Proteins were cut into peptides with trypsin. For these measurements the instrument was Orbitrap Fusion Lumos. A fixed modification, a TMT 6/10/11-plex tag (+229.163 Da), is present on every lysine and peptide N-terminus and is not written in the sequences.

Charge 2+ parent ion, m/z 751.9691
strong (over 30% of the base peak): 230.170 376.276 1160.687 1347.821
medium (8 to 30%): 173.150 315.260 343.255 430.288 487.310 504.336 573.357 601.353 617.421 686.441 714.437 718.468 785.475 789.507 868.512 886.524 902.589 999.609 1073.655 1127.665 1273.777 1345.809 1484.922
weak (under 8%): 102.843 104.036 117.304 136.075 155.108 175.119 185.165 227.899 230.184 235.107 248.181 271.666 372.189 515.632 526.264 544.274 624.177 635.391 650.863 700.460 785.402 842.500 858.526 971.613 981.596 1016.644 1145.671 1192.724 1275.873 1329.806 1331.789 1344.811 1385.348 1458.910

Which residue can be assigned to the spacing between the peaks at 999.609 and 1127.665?
The separation is 128.056, consistent with glutamine (Q) at residue mass 128.059.

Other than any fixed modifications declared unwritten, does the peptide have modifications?
Nope.

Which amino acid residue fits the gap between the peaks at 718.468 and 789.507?
They sit 71.039 apart, and that matches alanine (A) (residue mass 71.037).

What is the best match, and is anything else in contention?
1) ISGNLATIQK [99%]

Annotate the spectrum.
tag ion = 230.170 | a1 = 315.260 | b1 = 343.255 | internal SGNL = 372.189 | y1 = 376.276 | b2 = 430.288 | b3 = 487.310 | y2 = 504.336 | a4 = 573.357 | b4 = 601.353 | y3 = 617.421 | a5 = 686.441 | y4-H2O = 700.460 | b5 = 714.437 | y4 = 718.468 | b6 = 785.475 | y5 = 789.507 | a7 = 858.526 | b7-H2O = 868.512 | b7 = 886.524 | y6 = 902.589 | a8 = 971.613 | b8-H2O = 981.596 | b8 = 999.609 | y8 = 1073.655 | b9 = 1127.665 | y9 = 1160.687

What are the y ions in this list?
y1, y2, y3, y4, y5, y6, y8 and y9.